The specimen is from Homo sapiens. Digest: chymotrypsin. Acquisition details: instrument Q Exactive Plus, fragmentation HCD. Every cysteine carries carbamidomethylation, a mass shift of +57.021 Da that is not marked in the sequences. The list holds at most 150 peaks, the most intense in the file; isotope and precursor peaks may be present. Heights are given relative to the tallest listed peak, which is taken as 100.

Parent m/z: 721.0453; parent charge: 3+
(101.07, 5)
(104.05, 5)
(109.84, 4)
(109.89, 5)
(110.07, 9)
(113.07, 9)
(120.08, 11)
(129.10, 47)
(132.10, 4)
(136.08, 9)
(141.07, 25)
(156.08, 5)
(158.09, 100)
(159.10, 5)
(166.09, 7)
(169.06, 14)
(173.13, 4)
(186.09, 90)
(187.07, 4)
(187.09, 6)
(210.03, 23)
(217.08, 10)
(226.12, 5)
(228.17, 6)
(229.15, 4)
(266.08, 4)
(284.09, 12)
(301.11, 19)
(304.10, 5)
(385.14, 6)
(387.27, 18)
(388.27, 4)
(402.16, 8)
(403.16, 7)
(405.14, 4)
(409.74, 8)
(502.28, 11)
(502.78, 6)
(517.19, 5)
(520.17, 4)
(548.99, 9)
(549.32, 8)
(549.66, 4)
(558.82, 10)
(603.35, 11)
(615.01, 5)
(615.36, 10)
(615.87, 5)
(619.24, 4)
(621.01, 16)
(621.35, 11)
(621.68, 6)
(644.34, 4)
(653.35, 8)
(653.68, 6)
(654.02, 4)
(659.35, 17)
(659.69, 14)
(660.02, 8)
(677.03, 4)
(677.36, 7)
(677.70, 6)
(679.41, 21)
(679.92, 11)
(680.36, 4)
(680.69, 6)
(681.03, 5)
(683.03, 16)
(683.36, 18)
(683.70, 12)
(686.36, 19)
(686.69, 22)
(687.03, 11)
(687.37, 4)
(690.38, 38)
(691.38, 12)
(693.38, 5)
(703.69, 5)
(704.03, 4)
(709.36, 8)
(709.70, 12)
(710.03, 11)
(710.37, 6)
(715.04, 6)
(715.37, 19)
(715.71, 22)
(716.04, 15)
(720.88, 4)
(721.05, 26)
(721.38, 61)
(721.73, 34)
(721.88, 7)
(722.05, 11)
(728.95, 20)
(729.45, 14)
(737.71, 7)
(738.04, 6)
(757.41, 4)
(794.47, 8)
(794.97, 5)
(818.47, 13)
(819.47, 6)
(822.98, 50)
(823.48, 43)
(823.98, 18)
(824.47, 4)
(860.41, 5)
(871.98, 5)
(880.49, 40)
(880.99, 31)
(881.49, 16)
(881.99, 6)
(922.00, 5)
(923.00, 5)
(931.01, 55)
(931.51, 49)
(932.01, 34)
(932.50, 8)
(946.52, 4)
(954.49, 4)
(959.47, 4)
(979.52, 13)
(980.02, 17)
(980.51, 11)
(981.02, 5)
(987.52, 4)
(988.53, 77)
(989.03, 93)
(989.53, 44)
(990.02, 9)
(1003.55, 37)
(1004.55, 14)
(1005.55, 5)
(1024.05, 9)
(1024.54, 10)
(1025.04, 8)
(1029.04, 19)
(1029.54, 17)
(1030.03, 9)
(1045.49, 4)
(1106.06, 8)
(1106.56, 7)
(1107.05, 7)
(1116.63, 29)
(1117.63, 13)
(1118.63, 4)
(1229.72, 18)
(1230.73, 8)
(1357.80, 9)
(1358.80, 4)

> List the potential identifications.
NADTDGMVKILGQKSTDRVL, very strong, 99%

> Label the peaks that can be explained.
imm(Q) 101.07 | imm(M) 104.05 | y1 132.10 | a2 158.09 | a2 isotope 159.10 | b2-NH3 169.06 | b2 186.09 | int(AD) 187.07 | b2 isotope 187.09 | int(DT) 217.08 | int(VK) 228.17 | b3-NH3 284.09 | b3 301.11 | int(DGM) 304.10 | b4-NH3 385.14 | y3 387.27 | y3 isotope 388.27 | b4 402.16 | int(DGMV) 403.16 | int(TDGM) 405.14 | y7(2+) 409.74 | y9(2+) 502.28 | y9(2+) isotope 502.78 | b5 517.19 | y10(2+) 558.82 | y5 603.35 | y11(2+) 615.36 | y11(2+) isotope 615.87 | y17(3+) 621.01 | y17(3+) isotope 621.35 | y17(3+) 2nd isotope 621.68 | y18(3+) 659.35 | y18(3+) isotope 659.69 | y18(3+) 2nd isotope 660.02 | y12(2+) 679.41 | y12(2+) isotope 679.92 | y19(3+) 683.03 | y19(3+) isotope 683.36 | y19(3+) 2nd isotope 683.70 | y6 690.38 | y6 isotope 691.38 | precursor-H2O(3+) 715.04 | precursor-NH3(3+) 715.37 | precursor-NH3(3+) isotope 715.71 | precursor-NH3(3+) 2nd isotope 716.04 | precursor(3+) 721.05 | precursor(3+) isotope 721.38 | y13(2+) 728.95 | y13(2+) isotope 729.45 | y14(2+) 794.47 | y14(2+) isotope 794.97 | y7 818.47 | y7 isotope 819.47 | y15(2+) 822.98 | y15(2+) isotope 823.48 | y15(2+) 2nd isotope 823.98 | y16-NH3(2+) 871.98 | y16(2+) 880.49 | y16(2+) isotope 880.99 | y16(2+) 2nd isotope 881.49 | y16(2+) 3rd isotope 881.99 | y17-H2O(2+) 922.00 | y17(2+) 931.01 | y17(2+) isotope 931.51 | y17(2+) 2nd isotope 932.01 | y8 946.52 | y18-H2O(2+) 979.52 | y18-H2O(2+) isotope 980.02 | y18-H2O(2+) 2nd isotope 980.51 | y18-H2O(2+) 3rd isotope 981.02 | y18(2+) 988.53 | y18(2+) isotope 989.03 | y18(2+) 2nd isotope 989.53 | y18(2+) 3rd isotope 990.02 | y9 1003.55 | y9 isotope 1004.55 | y9 2nd isotope 1005.55 | y19(2+) 1024.05 | b10 1045.49 | y10 1116.63 | y10 isotope 1117.63 | y10 2nd isotope 1118.63 | y11 1229.72 | y11 isotope 1230.73 | y12 1357.80 | y12 isotope 1358.80